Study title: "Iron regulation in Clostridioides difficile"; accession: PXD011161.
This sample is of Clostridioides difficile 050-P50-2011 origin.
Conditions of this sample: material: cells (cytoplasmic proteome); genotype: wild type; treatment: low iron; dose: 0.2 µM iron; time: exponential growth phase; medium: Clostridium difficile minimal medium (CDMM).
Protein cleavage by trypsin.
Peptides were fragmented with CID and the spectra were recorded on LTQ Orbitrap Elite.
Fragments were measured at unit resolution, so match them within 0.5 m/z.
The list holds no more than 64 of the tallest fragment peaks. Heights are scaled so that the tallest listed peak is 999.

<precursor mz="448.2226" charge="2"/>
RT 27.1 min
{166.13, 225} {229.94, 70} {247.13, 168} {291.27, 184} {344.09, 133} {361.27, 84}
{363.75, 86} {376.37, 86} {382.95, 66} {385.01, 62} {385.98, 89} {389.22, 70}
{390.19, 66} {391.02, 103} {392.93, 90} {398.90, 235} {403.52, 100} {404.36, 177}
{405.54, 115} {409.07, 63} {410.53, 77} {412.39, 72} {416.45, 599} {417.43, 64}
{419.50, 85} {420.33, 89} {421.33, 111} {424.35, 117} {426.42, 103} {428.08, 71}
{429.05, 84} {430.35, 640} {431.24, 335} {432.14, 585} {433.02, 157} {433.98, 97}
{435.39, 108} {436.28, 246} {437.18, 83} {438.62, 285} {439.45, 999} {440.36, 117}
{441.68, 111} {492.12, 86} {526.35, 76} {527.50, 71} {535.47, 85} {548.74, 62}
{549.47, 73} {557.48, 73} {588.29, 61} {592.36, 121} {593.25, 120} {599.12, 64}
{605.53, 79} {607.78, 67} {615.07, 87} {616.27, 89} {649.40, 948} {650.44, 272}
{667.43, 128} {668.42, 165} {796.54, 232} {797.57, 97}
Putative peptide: VM(+15.99)NMLSGK [99%]
Modified residues: oxidation on M2 | Explained intensity: 34% | Cleavages seen: 5 of 7 | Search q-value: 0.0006
Assignments: 439.45 [precursor-H2O++], 649.40 [y6], 650.44 [y6 13C], 398.90 [y7++], 796.54 [y7], 291.27 [y3], 404.36 [y4], 247.13 [b2], 797.57 [y7 13C], 535.47 [y5], 361.27 [b3], 588.29 [b5-NH3]